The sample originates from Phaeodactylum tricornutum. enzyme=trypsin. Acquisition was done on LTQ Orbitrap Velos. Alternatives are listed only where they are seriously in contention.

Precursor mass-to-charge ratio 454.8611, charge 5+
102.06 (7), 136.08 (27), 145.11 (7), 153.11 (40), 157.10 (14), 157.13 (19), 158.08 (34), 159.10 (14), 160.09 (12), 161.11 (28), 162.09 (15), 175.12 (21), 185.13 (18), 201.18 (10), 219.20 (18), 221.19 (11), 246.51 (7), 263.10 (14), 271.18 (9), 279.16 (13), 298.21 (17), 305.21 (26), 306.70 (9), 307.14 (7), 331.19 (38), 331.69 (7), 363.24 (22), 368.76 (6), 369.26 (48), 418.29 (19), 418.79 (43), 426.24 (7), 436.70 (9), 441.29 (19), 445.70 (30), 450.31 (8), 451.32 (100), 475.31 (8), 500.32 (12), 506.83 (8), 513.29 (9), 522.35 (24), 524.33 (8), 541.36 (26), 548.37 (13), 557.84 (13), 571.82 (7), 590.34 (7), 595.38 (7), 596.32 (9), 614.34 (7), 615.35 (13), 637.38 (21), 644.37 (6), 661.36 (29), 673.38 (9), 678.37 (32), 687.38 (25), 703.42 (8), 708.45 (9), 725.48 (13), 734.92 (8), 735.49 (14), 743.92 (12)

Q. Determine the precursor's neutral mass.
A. Using (m/z − 1.00728) × 5, the mass is 2269.269 Da.

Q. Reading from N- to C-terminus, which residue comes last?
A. K = lysine.

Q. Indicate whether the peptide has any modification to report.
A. Affirmative: an iTRAQ 8-plex tag on the N-terminus, an iTRAQ 8-plex tag on K1, deamidation on N5 and an iTRAQ 8-plex tag on K12.

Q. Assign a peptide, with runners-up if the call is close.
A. [+304.2054]-K[+304.2054]VYDN[+0.9840]GSLFDAK[+304.2054] (0.98)

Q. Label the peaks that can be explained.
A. 451.32 (y1), 522.35 (y2), 637.38 (y3), 369.26 (b1^2), 418.79 (b2^2), 500.32 (b3^2), 557.84 (b4^2), 615.35 (b5^2), 687.38 (b7^2), 743.92 (b8^2), 678.37 (b7-H2O^2), 734.92 (b8-H2O^2), 136.08 (imm. Y), 305.21 (tag ion)

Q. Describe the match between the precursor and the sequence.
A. theoretical_mz=454.8617; error=-1.4 ppm.

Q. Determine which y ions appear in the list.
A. y1, y2 and y3.

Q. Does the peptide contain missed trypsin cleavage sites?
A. Number missed: 1, directly after K1.